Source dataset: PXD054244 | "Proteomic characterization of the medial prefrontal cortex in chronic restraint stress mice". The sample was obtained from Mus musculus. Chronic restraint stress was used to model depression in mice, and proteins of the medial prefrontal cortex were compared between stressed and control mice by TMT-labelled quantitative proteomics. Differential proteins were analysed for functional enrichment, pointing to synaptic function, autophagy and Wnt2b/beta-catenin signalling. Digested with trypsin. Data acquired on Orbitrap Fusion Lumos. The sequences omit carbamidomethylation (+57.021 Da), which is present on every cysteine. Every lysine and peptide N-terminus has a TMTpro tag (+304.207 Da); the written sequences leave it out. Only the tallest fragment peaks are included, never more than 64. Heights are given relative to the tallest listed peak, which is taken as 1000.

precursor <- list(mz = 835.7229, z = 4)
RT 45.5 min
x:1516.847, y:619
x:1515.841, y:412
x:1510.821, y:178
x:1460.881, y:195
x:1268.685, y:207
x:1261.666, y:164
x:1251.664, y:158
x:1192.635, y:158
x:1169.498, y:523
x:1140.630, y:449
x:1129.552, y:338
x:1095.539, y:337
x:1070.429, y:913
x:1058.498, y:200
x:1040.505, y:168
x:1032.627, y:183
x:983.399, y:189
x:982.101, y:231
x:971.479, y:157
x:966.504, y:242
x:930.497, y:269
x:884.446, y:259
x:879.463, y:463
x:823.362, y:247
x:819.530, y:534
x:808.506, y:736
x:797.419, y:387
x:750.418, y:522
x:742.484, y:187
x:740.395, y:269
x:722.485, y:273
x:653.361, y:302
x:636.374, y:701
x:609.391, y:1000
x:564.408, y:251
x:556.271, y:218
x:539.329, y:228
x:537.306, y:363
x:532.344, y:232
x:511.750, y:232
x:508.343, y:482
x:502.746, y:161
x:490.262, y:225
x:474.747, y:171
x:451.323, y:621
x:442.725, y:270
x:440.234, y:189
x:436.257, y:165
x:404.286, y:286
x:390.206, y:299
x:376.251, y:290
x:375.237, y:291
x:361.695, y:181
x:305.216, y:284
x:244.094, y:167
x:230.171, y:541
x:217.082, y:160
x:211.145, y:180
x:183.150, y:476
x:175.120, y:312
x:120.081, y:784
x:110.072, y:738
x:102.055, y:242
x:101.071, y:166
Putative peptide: AYGGSGSSSAFTSFLPPRPLVHPLTGK
How sure: fairly high, 90%
PTMs: only the fixed ones | Precursor mass error: +10.5 ppm | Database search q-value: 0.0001
Explained peaks:
451.32 → y1
508.34 → y2
609.39 → y3
722.49 → y4
819.53 → y5
808.51 → y12^2
982.10 → y15^2
1032.63 → y16^2
376.25 → b1
653.36 → b4
740.40 → b5
797.42 → b6
884.45 → b7
971.48 → b8
1129.55 → b10
1192.64 → b21^2
1040.51 → b9-H2O
110.07 → immonium H
120.08 → immonium F
305.22 → tag ion
Likely co-fragmented peptide: MTVNESEQLVSCSMDDTVR, 3+, precursor 835.73. Ions: y1 175.12, y3 375.24, y4 490.26, b2 537.31, b3 636.37, b4 750.42, y7 823.36, b5 879.46, y8 983.40, y9 1070.43, b7 1095.54, y10 1169.50